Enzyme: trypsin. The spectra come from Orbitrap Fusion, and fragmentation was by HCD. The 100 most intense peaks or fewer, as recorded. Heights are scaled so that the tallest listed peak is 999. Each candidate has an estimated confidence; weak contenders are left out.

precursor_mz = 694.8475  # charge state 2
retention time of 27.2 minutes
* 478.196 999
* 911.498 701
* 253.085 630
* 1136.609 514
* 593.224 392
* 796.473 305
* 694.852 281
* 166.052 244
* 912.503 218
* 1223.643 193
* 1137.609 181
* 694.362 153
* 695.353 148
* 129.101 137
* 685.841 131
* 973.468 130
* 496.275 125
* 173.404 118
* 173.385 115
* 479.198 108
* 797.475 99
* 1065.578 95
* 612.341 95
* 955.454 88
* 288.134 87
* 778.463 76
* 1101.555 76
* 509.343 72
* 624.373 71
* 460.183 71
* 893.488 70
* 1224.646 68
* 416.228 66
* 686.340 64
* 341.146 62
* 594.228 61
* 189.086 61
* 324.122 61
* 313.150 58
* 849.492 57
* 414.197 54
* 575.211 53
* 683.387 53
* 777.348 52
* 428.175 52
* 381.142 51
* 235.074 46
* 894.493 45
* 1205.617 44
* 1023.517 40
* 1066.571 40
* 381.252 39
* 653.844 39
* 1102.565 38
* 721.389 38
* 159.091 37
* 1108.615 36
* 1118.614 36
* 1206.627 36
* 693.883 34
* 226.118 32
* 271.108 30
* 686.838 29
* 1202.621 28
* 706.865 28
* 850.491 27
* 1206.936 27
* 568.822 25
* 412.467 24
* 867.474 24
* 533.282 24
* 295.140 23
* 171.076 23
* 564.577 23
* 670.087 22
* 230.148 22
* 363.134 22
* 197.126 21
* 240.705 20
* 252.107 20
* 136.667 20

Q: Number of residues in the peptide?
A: 13 residues in total.

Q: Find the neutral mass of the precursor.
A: The expression (m/z − 1.00728) × 2 evaluates to 1387.680 Da.

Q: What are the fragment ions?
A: 159.091 is W immonium; 166.052 is y(1); 189.086 is y(2)-CH4SO; 226.118 is int. PGA; 230.148 is int. TK; 235.074 is y(2)-H2O; 253.085 is y(2); 288.134 is b(2); 313.150 is int. PGAS; 324.122 is y(3); 341.146 is int. DPGA; 363.134 is y(4)-H2O; 381.142 is y(4); 381.252 is int. PVAI; 414.197 is y(5)-CH4SO; 416.228 is b(3); 460.183 is y(5)-H2O; 478.196 is y(5); 479.198 is y(5) M+1; 496.275 is int. PVAID; 533.282 is b(10)(2+); 575.211 is y(6)-H2O; 593.224 is y(6); 594.228 is y(6) M+1; 612.341 is b(5); 683.387 is b(6); 685.841 is p-H2O(2+); 686.340 is p-H2O(2+) M+1; 686.838 is p-H2O(2+) M+2; 694.852 is p(2+); 695.353 is p(2+) M+1; 777.348 is y(8); 778.463 is b(7)-H2O; 796.473 is b(7); 797.475 is b(7) M+1; 893.488 is b(8)-H2O; 894.493 is b(8)-H2O M+1; 911.498 is b(8); 912.503 is b(8) M+1; 955.454 is y(10)-H2O; 973.468 is y(10); 1065.578 is b(10); 1101.555 is y(11); 1102.565 is y(11) M+1; 1108.615 is a(11); 1118.614 is b(11)-H2O; 1136.609 is b(11); 1137.609 is b(11) M+1; 1202.621 is y(12); 1205.617 is b(12)-H2O; 1206.627 is b(12)-H2O M+1; 1223.643 is b(12); 1224.646 is b(12) M+1

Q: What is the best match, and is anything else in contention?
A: WTKPVAIDPGASM(ox)
Confidence: 0.99
Also possible: nothing close

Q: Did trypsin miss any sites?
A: Count: 0.

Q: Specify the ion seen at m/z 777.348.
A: Ion: y(8). m/z: 777.348. Corresponds to the last 8 residues (AIDPGASM), charge 1+.

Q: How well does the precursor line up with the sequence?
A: Taking 694.8476 as the calculated m/z, the error equals -0.1 ppm.

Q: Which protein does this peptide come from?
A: Outer membrane protein assembly factor BamB (FEAC_29150, A0A0D8FPZ5), residues 215 to 227.